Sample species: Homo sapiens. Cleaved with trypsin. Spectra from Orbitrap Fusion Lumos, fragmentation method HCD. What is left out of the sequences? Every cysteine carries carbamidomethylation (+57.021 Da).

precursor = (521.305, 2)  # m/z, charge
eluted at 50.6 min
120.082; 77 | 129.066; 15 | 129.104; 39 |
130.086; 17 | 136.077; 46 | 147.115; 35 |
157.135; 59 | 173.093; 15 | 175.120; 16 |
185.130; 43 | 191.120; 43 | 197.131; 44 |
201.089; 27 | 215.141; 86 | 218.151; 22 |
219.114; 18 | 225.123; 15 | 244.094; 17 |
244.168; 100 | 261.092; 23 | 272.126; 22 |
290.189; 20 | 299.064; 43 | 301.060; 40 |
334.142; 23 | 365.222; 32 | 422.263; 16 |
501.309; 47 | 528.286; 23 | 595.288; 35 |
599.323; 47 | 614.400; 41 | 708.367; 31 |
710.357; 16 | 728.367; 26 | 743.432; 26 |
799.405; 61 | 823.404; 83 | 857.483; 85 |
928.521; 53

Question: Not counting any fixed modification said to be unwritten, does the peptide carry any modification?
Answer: No.

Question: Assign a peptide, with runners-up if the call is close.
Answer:
* LANELSGLPK	confident, 99%

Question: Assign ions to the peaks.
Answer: 147.115 y1, 244.168 y2, 501.309 y5, 614.400 y6, 743.432 y7, 857.483 y8, 928.521 y9, 185.130 b2, 129.104 y1-H2O, 130.086 y1-NH3, 157.135 a2

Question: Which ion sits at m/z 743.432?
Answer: The annotation at m/z 743.432 is y7, which stands for the last 7 residues (ELSGLPK), charge 1+.